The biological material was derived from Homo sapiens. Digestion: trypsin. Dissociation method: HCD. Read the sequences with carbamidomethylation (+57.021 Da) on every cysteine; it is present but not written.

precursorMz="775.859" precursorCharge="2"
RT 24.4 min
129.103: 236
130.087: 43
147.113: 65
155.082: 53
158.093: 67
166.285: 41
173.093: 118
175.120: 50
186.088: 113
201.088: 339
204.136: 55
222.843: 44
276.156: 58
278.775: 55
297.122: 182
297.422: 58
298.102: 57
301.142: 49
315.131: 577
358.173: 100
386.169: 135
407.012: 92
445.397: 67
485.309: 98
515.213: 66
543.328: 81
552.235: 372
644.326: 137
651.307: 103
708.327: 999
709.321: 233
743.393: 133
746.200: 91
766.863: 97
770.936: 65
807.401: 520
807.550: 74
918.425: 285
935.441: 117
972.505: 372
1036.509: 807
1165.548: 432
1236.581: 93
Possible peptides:
1. AENAETQVGVM(ox)EEK [99%]
PTMs: oxidation on M11; Formula: C62H103N17O27S; Calculated monoisotopic mass: 1549.6930 Da; Matched intensity: 82%; Cleavages seen: 10 of 13; From protein: Pleckstrin homology domain-containing family H member 1 (PLEKHH1, Q9ULM0); Location: 57-70; Observed mass: 1549.703 Da; Order not shown by the fragments: A1-E2, T6-Q7, M11-E12
Fragment annotation:
y1: 147.113
y2: 276.156
y4: 552.235
y5: 651.307
y6: 708.327
y7: 807.401
y9: 1036.509
y10: 1165.548
y11: 1236.581
b2: 201.088
b3: 315.131
b4: 386.169
b5: 515.213
y1-H2O: 129.103
y1-NH3: 130.087
y6-CH4SO: 644.326
y7-CH4SO: 743.393
y8-NH3: 918.425
y9-CH4SO: 972.505
b3-H2O: 297.122
b3-NH3: 298.102
a2: 173.093
a4: 358.173
internal-NA-CO: 158.093
internal-NA: 186.088